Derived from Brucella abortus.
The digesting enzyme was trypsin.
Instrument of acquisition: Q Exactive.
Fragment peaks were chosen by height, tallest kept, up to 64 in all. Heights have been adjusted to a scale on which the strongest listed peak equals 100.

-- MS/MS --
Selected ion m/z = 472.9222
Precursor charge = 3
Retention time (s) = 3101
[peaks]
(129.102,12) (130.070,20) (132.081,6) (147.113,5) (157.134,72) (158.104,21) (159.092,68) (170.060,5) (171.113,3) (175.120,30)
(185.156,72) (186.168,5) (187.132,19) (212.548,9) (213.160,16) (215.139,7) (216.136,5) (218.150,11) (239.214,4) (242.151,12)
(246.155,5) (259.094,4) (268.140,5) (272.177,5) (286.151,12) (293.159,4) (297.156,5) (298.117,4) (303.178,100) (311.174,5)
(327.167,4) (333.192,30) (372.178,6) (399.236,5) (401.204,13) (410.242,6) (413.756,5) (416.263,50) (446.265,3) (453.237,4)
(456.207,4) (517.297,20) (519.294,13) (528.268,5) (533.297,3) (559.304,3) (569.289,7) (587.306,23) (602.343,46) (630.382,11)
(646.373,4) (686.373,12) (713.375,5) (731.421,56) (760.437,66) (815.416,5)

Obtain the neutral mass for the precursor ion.
Take the m/z, subtract 1.00728, multiply what remains by 3, and you get 1415.745 Da.

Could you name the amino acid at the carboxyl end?
Arginine, i.e. R.

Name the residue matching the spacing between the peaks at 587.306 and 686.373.
Gap: 99.067 | Match: valine (V) | Residue mass: 99.068

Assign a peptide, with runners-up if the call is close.
SKEELVEWIGAR - confident, 99%

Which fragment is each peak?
{"303.178": "y3", "159.092": "immonium W", "416.263": "y4", "602.343": "y5", "175.120": "y1", "587.306": "b5", "242.151": "int. IGA", "286.151": "y3-NH3", "686.373": "b6", "569.289": "b5-H2O", "372.178": "int. EEL", "399.236": "y4-NH3", "713.375": "y6-H2O", "815.416": "b7", "246.155": "y2", "216.136": "b2", "293.159": "y5-NH3++", "327.167": "b3-H2O", "456.207": "b4-H2O"}